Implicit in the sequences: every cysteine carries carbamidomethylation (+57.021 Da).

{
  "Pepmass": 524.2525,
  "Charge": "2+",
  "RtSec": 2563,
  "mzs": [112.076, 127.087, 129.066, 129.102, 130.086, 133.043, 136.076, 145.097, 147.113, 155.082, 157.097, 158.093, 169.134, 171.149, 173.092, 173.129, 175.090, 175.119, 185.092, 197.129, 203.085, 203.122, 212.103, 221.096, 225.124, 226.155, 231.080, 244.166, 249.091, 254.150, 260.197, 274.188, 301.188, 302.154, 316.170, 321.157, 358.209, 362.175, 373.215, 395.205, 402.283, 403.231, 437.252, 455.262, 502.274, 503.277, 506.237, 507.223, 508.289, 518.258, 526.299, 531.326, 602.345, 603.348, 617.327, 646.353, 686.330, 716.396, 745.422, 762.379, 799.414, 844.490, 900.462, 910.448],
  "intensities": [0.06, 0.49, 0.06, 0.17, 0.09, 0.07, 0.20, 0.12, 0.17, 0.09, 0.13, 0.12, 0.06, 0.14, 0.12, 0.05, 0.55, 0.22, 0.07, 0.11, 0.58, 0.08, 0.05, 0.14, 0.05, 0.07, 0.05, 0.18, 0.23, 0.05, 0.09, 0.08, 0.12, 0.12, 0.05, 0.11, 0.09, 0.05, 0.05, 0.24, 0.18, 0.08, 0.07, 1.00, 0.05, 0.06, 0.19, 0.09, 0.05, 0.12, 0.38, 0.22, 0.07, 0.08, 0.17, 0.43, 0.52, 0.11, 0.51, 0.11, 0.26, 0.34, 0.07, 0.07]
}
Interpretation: M[Oxidation]TLCAPGGPK, 99%
Modified residues: oxidation on M1
Molecular formula: C43H74N12O14S2
Precursor mass error: +1.5 ppm
Intensity explained: 35%
Backbone bonds with an ion: 9 of 9
Protein match: Ion-translocating oxidoreductase complex subunit B (rnfB, D5RF75)
Protein positions: 71-80
Protein's organism: Fusobacterium nucleatum
Stretches of unproven order: none
Labelled peaks: 129.102 -> y1-H2O, 130.086 -> y1-NH3, 133.043 -> imm. C(cam), 147.113 -> y1, 185.092 -> b2-CH4SO, 212.103 -> int(PGG), 221.096 -> a2, 226.155 -> y2-H2O, 231.080 -> b2-H2O, 244.166 -> y2, 249.091 -> b2, 301.188 -> y3, 358.209 -> y4, 362.175 -> b3, 455.262 -> y5, 526.299 -> y6, 686.330 -> y7, 799.414 -> y8, 900.462 -> y9
Likely interfering peptide: AMVVDEVRK (2+, m/z 523.79): 203.085 -> b2, 302.154 -> b3, 402.283 -> y3, 531.326 -> y4, 646.353 -> y5, 745.422 -> y6, 844.490 -> y7

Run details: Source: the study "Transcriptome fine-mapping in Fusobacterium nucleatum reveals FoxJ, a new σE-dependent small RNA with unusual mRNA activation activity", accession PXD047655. The material is from Fusobacterium nucleatum subsp. nucleatum ATCC 23726. Sample details: strain: ATCC 23726; material: cells; genome: NZ_CP028109.1. The protease used was trypsin. Run on Orbitrap Fusion, fragmented with HCD.